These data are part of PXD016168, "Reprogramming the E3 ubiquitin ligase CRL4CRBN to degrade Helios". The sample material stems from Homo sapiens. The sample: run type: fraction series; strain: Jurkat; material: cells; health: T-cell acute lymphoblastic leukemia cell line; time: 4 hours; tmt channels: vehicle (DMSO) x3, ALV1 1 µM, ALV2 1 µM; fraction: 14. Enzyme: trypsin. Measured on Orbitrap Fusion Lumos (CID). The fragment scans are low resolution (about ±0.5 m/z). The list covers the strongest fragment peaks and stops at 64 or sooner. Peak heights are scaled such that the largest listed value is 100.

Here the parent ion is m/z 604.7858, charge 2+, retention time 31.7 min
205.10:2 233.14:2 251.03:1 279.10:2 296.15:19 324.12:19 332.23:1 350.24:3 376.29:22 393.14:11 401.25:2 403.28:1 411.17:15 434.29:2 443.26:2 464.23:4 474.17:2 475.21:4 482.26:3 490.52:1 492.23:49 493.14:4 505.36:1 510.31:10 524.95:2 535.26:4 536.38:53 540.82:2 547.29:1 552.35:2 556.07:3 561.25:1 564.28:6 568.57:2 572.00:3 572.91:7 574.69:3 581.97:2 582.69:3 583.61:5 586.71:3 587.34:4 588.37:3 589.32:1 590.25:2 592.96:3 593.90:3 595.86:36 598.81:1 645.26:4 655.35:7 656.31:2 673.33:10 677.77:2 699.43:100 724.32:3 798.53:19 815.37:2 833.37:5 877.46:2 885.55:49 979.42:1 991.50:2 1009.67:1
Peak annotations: 376.29 = y1 +K[+229.1629] | 536.38 = y2 +C[+57.0215] | 699.43 = y3 +Y | 798.53 = y4 +V | 885.55 = y5 +S | 524.95 = y6^2 +Y | 324.12 = b2 +C[+57.0215]Y | 411.17 = b3 +S | 510.31 = b4 +V | 673.33 = b5 +Y | 833.37 = b6 +C[+57.0215] | 393.14 = b3-18 | 492.23 = b4-18 | 655.35 = b5-18 | 815.37 = b6-18 | 296.15 = a2 | 482.26 = a4 | 595.86 = parent-18^2 | 493.14 = b4-18 13C | 656.31 = b5-18 13C
Interpretation: C[+57.0215]YSVYC[+57.0215]K[+229.1629]
Chance of being right: 99%
Other possibilities: none in contention
Molecular formula: C50[13C]4H82N11[15N]O15S2; Calculated mass: 1207.5569 Da; Precursor error: +0.2 ppm; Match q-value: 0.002; Source protein: Hydroxymethylglutaryl-CoA synthase, cytoplasmic (HMGCS1, Q01581); Position in protein: 232-238; Protein's organism: Homo sapiens; Residues the ladder does not order: none